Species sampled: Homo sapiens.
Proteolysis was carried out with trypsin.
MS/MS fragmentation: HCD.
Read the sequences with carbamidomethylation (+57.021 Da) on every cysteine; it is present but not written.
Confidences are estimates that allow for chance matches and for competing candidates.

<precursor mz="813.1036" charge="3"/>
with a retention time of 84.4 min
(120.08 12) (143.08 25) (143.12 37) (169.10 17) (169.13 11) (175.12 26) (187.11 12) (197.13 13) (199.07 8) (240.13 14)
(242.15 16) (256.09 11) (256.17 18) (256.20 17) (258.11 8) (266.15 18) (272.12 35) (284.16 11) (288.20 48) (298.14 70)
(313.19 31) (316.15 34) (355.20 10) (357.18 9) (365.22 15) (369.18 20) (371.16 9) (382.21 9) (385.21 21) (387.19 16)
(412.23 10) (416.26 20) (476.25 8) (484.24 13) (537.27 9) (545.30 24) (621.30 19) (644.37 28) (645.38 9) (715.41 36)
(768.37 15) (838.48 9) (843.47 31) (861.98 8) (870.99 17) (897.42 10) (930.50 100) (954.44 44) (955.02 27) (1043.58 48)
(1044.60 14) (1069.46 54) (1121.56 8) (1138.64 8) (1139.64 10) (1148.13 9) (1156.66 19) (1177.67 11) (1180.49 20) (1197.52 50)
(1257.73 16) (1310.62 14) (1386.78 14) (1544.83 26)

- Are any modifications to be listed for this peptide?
  Yes, as follows: carbamylation on the N-terminus.

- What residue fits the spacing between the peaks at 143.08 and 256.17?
  A gap of 113.09 fits leucine or isoleucine (L/I), residue mass 113.08.

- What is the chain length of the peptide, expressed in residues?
  23 residues in total.

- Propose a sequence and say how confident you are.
  (carb)-VLGSEPAPVSAETLLSQAVEQLR
Confidence: 0.99
Not ruled out: n/a

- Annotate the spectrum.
  175.12 y1
288.20 y2
416.26 y3
545.30 y4
644.37 y5
715.41 y6
843.47 y7
930.50 y8
1043.58 y9
1156.66 y10
1544.83 y14
870.99 y16++
955.02 y18++
143.08 b1
256.17 b2
313.19 b3
1139.64 y10-NH3
861.98 y16-H2O++
382.21 b4-H2O
169.10 int PA
169.13 int PV-CO
187.11 int VS
197.13 int PV
242.15 int QL
258.11 int EQ
266.15 int PAP
284.16 int PVS
298.14 int EPA
355.20 int APVS
357.18 int VEQ
365.22 int PAPV
371.16 int GSEP
387.19 int LGSE
484.24 int PVSAE

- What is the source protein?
  Pleckstrin homology domain-containing family O member 2 (PLEKHO2, Q8TD55), residues 430 to 452.

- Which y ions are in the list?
  y1, y2, y3, y4, y5, y6, y7, y8, y9, y10, y14, y16 and y18.

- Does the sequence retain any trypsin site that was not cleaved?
  No missed cleavages.